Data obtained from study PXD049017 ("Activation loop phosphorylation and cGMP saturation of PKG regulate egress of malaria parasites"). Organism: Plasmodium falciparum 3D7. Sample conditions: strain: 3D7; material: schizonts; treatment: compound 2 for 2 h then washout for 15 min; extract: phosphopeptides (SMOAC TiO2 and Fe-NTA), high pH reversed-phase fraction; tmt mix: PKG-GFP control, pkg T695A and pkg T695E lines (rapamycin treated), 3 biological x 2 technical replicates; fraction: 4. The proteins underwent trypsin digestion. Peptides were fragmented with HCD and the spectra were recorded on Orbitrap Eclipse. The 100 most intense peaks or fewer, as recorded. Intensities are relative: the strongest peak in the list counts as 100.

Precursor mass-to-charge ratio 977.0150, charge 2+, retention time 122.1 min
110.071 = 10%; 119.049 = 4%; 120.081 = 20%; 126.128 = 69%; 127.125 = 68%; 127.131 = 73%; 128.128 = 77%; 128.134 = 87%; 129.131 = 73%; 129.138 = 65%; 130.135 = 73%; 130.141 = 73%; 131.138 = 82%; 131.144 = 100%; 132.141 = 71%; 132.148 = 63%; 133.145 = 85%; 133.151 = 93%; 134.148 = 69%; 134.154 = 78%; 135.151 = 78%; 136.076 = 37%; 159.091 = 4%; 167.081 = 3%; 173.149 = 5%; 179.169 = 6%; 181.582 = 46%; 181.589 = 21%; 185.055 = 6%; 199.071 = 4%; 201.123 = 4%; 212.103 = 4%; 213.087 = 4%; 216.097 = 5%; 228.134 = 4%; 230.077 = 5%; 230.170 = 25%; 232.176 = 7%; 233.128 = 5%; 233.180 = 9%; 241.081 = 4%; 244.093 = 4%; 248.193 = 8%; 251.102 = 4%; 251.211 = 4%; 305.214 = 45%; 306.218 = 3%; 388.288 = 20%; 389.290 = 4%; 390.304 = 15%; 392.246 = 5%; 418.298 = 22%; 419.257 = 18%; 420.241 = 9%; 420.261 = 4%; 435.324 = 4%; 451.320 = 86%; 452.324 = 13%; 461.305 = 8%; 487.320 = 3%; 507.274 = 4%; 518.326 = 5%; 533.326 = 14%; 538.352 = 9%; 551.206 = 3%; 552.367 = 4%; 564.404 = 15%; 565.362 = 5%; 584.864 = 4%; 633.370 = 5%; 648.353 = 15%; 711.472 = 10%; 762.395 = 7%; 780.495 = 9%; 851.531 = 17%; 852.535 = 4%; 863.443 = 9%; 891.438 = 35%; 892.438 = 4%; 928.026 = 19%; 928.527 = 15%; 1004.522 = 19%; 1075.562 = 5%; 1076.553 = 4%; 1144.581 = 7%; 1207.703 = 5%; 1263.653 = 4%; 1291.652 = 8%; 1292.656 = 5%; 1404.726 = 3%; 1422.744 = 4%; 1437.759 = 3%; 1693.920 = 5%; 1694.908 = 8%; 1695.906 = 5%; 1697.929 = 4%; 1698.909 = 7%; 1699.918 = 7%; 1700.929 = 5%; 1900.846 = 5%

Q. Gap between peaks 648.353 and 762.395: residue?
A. Taking the difference yields 114.042, in agreement with asparagine (N), residue mass 114.043.

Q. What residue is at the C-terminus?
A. Lysine, i.e. K.

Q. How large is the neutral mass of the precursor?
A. Using (m/z − 1.00728) × 2, the mass is 1952.015 Da.

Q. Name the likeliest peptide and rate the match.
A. {"(+304.21)-IDDNEIAS(+79.97)FIK(+304.21)": 0.99}

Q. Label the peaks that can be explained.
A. 120.081 = immonium F, 126.128 = tag reporter, 127.125 = tag reporter, 127.131 = tag reporter, 128.128 = tag reporter, 128.134 = tag reporter, 129.131 = tag reporter, 129.138 = tag reporter, 130.135 = tag reporter, 130.141 = tag reporter, 131.138 = tag reporter, 131.144 = tag reporter, 132.141 = tag reporter, 132.148 = tag reporter, 133.145 = tag reporter, 133.151 = tag reporter, 134.148 = tag reporter, 134.154 = tag reporter, 135.151 = tag reporter, 305.214 = whole tag, 306.218 = whole tag isotope, 390.304 = a1, 418.298 = b1, 451.320 = y1, 452.324 = y1 isotope, 533.326 = b2, 564.404 = y2, 648.353 = b3, 711.472 = y3, 762.395 = b4, 780.495 = y4-H3PO4, 851.531 = y5-H3PO4, 852.535 = y5-H3PO4 isotope, 863.443 = a5, 891.438 = b5, 892.438 = b5 isotope, 928.026 = precursor-H3PO4++, 928.527 = precursor-H3PO4++ isotope, 1004.522 = b6, 1075.562 = b7, 1144.581 = b8-H3PO4, 1207.703 = y8-H3PO4, 1291.652 = b9-H3PO4, 1292.656 = b9-H3PO4 isotope, 1404.726 = b10-H3PO4, 1437.759 = y10-H3PO4